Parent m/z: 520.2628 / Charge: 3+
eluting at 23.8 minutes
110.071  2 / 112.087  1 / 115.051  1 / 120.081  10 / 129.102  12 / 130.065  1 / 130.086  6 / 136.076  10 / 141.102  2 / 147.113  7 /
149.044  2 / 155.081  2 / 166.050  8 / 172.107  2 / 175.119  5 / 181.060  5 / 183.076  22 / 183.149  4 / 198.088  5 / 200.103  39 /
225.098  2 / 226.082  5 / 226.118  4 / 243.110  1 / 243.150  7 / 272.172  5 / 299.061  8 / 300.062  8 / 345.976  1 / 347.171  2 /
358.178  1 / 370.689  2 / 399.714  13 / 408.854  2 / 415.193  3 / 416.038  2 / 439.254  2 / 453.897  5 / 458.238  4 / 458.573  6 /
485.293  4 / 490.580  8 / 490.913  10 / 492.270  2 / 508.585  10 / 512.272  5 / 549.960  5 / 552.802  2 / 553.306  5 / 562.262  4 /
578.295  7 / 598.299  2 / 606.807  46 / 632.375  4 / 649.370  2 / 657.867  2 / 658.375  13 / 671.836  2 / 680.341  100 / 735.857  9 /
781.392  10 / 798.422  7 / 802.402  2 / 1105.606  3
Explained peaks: 175.119 [y(1)+ +R]; 272.172 [y(2)+ +P]; 485.293 [y(4)+ +GR]; 243.150 [y(4)++]; 798.422 [y(7)+ +PSE]; 399.714 [y(7)++]; 578.295 [y(9)++ +DK[GG]]; 606.807 [y(10)++ +G]; 680.341 [y(11)++ +F]; 453.897 [y(11)+++]; 200.103 [b(2)+ +AQ]; 347.171 [b(3)+ +F]; 781.392 [y(7)-NH3+]; 512.272 [y(8)-NH3++]; 598.299 [y(10)-NH3++]; 735.857 [y(12)-NH3++]; 183.076 [b(2)-NH3+]; 172.107 [a(2)+]; 415.193 [internal-GDK[GG]]; 562.262 [internal-FGDK[GG]]; 112.087 [imm(R-NH3)]; 120.081 [imm(F)]
Candidates:
1. AQFGDK[GG]PSEGRPR	very strong, 99%
Mods: a diglycine remnant of ubiquitin on K6 | Chemical formula: C65H103N23O22 | Calculated monoisotopic mass: 1557.7648 Da | Mass error: +1.1 ppm | Share of listed intensity explained: 63% | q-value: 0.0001 | Species: Mus musculus | Observed mass: 1557.767 Da

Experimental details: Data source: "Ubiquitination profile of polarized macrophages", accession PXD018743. The sample was obtained from Mus musculus. Recorded for this sample: material: macrophages; treatment: vehicle (PBS); extract: K-ε-GG ubiquitin remnant peptide enrichment. Proteins were digested with trypsin. Fragment spectra were generated by HCD and measured on Q Exactive.